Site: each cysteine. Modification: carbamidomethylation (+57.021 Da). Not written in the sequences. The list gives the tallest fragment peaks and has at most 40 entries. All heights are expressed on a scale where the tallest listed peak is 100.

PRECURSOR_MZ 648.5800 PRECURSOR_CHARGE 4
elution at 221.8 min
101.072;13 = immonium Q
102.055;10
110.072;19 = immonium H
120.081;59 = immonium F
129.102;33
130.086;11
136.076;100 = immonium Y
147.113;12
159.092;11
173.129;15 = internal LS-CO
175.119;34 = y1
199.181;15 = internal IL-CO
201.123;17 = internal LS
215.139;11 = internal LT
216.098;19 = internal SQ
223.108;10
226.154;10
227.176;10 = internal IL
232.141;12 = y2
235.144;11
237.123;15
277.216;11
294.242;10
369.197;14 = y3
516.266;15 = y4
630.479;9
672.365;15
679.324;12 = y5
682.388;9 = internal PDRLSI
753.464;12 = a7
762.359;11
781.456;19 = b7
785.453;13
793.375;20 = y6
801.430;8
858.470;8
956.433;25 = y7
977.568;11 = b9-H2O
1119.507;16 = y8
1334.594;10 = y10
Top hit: VPDRLSILTYVSQYYNYFHGR (prob. 99%)
Modified residues: none; Formula: C121H175N31O33; Intensity explained: 70%; Backbone bonds with an ion: 10 of 20; Protein match: MICAL-like protein 2 (MICALL2, Q8IY33); Location: 89-109; Taxon: Homo sapiens; Observed mass: 2590.291 Da

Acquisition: Species of origin: Homo sapiens. Enzyme: trypsin. Fragmentation mode: HCD.